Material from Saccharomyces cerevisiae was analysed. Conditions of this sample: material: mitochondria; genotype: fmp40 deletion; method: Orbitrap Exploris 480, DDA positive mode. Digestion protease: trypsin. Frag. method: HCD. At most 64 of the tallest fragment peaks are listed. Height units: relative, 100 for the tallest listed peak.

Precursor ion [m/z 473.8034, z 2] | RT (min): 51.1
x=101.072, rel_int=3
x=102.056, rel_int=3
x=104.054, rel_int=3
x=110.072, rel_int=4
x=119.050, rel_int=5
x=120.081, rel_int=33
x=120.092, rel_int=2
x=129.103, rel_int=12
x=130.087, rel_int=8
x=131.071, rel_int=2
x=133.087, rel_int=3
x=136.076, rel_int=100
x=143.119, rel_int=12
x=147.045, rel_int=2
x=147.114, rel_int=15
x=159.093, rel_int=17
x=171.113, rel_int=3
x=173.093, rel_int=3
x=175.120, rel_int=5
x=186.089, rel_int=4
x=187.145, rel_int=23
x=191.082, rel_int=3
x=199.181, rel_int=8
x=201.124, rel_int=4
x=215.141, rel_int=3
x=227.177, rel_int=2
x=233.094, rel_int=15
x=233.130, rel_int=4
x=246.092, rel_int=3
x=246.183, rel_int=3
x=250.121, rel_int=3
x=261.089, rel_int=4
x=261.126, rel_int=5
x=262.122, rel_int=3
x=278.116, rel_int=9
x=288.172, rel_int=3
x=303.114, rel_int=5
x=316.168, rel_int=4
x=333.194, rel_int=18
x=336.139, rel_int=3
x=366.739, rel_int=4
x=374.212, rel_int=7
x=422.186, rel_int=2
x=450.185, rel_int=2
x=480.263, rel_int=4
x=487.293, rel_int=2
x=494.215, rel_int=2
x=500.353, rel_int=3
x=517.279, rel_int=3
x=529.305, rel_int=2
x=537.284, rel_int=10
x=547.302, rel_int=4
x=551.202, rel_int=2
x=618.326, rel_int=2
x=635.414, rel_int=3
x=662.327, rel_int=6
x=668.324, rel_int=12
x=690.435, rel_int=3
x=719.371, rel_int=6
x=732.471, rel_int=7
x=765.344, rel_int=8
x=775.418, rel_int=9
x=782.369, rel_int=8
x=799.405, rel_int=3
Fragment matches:
147.114	y1
246.183	y2
635.414	y5
732.471	y6
366.739	y6^2
215.141	b2
129.103	y1-18
130.087	y1-17
187.145	a2
374.212	int. LPY
487.293	int. LPYI
136.076	imm Y
Candidate: TLPYIIVK
Chance of being right: 45%
Runners-up: something else [55%]
Measured neutral mass: 945.592 Da